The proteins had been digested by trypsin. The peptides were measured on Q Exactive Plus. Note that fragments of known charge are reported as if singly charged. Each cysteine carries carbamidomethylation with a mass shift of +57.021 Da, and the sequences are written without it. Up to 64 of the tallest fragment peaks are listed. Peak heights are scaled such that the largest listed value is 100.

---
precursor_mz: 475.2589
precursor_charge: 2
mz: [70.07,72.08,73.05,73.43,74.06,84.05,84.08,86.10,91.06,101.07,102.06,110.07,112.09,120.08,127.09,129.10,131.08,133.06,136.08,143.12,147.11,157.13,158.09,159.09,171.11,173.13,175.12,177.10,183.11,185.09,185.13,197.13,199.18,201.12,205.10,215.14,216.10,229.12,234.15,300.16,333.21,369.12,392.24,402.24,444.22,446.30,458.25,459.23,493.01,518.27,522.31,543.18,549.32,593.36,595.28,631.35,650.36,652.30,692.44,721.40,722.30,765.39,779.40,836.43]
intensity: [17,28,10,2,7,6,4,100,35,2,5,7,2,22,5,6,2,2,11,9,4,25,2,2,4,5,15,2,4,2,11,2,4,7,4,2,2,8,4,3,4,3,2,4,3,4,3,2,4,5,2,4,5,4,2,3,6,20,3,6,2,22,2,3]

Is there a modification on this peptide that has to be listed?
None.

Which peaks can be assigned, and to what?
mz,ion
175.12,y_1 +R
402.24,y_4 +AGV
549.32,y_5 +F
650.36,y_6 +T
721.40,y_7 +A
836.43,y_8 +D
229.12,b_2 +LD
300.16,b_3 +A
158.09,y_1-NH3
201.12,a_2
72.08,V immonium
74.06,T immonium
86.10,L/I immonium
112.09,R-NH3 immonium
120.08,F immonium

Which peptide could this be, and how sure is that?
LDATFAGVR - high, 99%

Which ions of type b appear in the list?
b2 and b3.

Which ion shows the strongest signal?
m/z: 86.10 | Ion: L/I immonium | Description: the immonium ion of leucine or isoleucine

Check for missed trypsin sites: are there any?
No missed cleavages.

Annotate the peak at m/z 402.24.
You are looking at y_4 at m/z 402.24, which corresponds to the last 4 residues (AGVR), charge 1+.